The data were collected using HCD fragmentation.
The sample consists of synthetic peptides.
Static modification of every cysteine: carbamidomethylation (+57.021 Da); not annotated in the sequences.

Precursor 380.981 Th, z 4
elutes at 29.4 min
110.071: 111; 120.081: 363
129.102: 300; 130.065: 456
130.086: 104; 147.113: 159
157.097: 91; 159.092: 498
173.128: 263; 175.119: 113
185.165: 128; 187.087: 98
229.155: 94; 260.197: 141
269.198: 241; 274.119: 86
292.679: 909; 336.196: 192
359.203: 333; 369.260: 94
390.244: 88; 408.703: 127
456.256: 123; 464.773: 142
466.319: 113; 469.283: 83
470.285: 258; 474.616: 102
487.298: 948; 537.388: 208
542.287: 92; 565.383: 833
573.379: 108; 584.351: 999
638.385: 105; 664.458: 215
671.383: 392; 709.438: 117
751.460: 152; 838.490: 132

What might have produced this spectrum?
{"VLRPVVWSPPSRK": "firm, 99%"}

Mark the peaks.
y1-H2O 129.102 | y1-NH3 130.086 | y1 147.113 | imm(W) 159.092 | a2 185.165 | internal-WS 274.119 | y5 2+ 292.679 | y6 2+ 336.196 | b3 369.260 | y3 390.244 | b4 466.319 | b8 2+ 469.283 | y12 3+ 474.616 | y4 487.298 | a5 537.388 | b5 565.383 | y5 584.351 | b6 664.458 | y6 671.383

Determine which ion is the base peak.
Ion y5 is the peak at m/z 584.351: the last 5 residues (PPSRK), charge 1+.

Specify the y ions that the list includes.
y1, y3, y4, y5, y6 and y12.

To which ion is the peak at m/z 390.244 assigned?
mz=390.244; ion=y3; description=the last 3 residues (SRK), charge 1+